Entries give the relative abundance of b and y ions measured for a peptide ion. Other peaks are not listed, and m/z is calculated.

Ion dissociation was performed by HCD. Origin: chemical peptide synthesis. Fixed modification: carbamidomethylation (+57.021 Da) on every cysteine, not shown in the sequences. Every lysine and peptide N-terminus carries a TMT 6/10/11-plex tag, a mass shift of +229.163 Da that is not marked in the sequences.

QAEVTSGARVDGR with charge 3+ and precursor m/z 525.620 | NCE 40
175.119 ... 37 = y1
232.140 ... 100 = y2
347.167 ... 6 = y3
358.229 ... 15 = b1
429.266 ... 16 = b2
446.236 ... 8 = y4
509.275 ... 9 = y10++
558.308 ... 52 = b3
565.312 ... 7 = b9++
609.315 ... 11 = y12++
657.377 ... 23 = b4
672.359 ... 41 = b11++
673.374 ... 8 = y6
700.870 ... 9 = b12++
845.457 ... 5 = b6
902.478 ... 8 = b7

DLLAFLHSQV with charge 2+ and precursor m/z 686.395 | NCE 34
246.145 ... 3 = y2
333.177 ... 5 = y3
345.197 ... 11 = b1
458.281 ... 12 = b2
470.236 ... 20 = y4
520.311 ... 44 = b7++
563.827 ... 41 = b8++
571.365 ... 20 = b3
583.320 ... 2 = y5
627.856 ... 17 = b9++
642.402 ... 62 = b4
789.471 ... 100 = b5
902.555 ... 96 = b6
1039.614 ... 4 = b7
1126.646 ... 2 = b8

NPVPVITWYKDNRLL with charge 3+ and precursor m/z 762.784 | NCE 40
132.102 ... 2 = y1
245.186 ... 2 = y2
344.213 ... 100 = b1
401.287 ... 4 = y3
441.266 ... 34 = b2
515.330 ... 70 = y4
540.334 ... 64 = b3
575.843 ... 2 = y7++
630.357 ... 6 = y5
637.387 ... 4 = b4
668.882 ... 4 = y8++
719.406 ... 8 = y9++
736.456 ... 24 = b5
775.948 ... 4 = y10++
825.482 ... 2 = y11++
849.540 ... 5 = b6
874.009 ... 17 = y12++
886.511 ... 4 = b11++
943.532 ... 3 = b12++
950.587 ... 3 = b7
972.069 ... 3 = y14++
987.615 ... 5 = y6
1150.678 ... 8 = y7
1336.757 ... 5 = y8
1437.805 ... 6 = y9
1550.889 ... 3 = y10
1747.010 ... 8 = y12